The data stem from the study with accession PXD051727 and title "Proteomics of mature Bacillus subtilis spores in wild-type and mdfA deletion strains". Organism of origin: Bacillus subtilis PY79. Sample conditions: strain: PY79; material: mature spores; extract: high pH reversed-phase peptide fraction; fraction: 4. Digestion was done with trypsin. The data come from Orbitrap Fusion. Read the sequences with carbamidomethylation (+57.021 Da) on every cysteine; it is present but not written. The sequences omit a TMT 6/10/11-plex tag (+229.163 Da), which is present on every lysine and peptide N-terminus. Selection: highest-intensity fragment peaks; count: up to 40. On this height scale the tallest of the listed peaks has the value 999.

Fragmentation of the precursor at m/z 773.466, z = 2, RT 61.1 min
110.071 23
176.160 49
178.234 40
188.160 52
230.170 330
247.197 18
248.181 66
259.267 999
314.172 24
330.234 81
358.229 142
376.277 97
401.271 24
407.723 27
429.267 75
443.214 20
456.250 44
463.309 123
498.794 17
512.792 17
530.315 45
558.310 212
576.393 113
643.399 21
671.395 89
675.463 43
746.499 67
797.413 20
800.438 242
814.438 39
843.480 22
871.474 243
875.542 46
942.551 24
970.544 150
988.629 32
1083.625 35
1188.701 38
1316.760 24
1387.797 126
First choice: QAELEAVISK - very high, 99%
Calculated mass: 1544.9180 Da | Intensity explained: 60% | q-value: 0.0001 | Protein match: Manganese-dependent inorganic pyrophosphatase (ppaC, P37487) | Residues: 231-240 | Measured neutral mass: 1544.917 Da
Fragment annotation:
* 230.170 = tag ion
* 314.172 = int. AEL
* 330.234 = a1
* 358.229 = b1
* 376.277 = y1
* 401.271 = a2
* 429.267 = b2
* 443.214 = int. AELE
* 463.309 = y2
* 530.315 = a3
* 558.310 = b3
* 576.393 = y3
* 643.399 = a4
* 671.395 = b4
* 675.463 = y4
* 746.499 = y5
* 800.438 = b5
* 843.480 = a6
* 871.474 = b6
* 875.542 = y6
* 942.551 = a7
* 970.544 = b7
* 988.629 = y7
* 1083.625 = b8
* 1188.701 = y9